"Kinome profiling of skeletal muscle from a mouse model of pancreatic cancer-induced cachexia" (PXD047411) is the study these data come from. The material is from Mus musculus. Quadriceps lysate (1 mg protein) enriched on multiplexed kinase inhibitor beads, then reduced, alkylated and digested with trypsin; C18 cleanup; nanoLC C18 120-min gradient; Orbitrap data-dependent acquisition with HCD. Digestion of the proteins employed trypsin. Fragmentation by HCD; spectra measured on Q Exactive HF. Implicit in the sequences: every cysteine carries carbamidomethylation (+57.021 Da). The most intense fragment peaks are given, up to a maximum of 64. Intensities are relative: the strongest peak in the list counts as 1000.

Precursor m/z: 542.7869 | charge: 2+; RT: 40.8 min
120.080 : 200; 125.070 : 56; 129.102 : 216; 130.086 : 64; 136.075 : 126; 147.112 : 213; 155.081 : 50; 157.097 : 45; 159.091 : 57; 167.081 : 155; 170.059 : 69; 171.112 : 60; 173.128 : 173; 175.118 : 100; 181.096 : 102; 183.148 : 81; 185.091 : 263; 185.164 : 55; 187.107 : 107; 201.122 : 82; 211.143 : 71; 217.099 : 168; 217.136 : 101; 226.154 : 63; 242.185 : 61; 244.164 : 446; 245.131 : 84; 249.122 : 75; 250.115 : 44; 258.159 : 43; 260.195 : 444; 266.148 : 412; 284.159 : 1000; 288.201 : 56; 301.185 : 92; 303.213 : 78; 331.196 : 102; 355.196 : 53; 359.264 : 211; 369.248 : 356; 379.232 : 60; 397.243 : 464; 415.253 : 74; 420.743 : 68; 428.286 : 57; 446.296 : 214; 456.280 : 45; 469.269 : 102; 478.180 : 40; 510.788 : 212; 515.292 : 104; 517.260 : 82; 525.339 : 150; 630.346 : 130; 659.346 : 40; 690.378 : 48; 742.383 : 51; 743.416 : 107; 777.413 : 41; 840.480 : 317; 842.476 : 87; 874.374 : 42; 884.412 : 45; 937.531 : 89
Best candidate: M(+15.99)PPLIADSPK
Reliability: very strong, 99%
Lower-ranked matches: none
Monoisotopic mass: 1083.5634 Da
Matched intensity: 28%
Cleavages seen: 7 of 9
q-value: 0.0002
Protein match: 5'-AMP-activated protein kinase catalytic subunit alpha-2 (Prkaa2, Q8BRK8)
Neutral mass: 1083.559 Da
Ion assignments: 244.16 (y2), 840.48 (y8), 129.10 (y1-H2O), 147.11 (y1), 510.79 (parent-CH4SO++), 217.10 (a2), 630.35 (y6), 469.27 (y9++), 331.20 (y3), 181.10 (b2-CH4SO), 937.53 (y9), 517.26 (y5), 420.74 (y8++), 130.09 (y1-NH3), 226.15 (y2-H2O), 690.38 (b7-CH4SO), 777.41 (b8-CH4SO)